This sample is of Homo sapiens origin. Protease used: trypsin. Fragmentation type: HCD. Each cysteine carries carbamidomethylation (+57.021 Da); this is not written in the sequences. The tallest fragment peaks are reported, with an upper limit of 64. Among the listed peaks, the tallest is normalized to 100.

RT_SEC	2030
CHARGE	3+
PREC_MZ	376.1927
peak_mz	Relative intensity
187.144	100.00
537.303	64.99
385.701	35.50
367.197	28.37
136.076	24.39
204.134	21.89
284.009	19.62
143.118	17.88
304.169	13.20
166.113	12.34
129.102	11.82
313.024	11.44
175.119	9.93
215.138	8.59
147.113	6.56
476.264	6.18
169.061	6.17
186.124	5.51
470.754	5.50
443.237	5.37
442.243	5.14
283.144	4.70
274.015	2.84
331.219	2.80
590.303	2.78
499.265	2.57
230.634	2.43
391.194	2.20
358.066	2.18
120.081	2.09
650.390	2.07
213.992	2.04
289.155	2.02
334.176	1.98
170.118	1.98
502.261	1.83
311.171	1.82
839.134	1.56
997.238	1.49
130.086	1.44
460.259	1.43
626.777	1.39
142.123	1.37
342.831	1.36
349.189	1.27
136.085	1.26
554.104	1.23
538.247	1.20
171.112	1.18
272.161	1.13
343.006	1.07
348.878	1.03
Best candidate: EGGLYFERR
Conf.: 99%
Close rivals: -
Modified residues: none | Chemical formula: C50H75N15O15 | Theoretical neutral mass: 1125.5567 Da | Bond coverage: 8 of 8 | Observed mass: 1125.556 Da
Fragment matches:
175.119 y1+
331.219 y2+
166.113 y2++
460.259 y3+
230.634 y3++
304.169 y4++
385.701 y5++
442.243 y6++
470.754 y7++
499.265 y8++
443.237 y3-NH3+
590.303 y4-NH3+
169.061 b2-H2O+
334.176 GLY internal
120.081 immonium F
136.076 immonium Y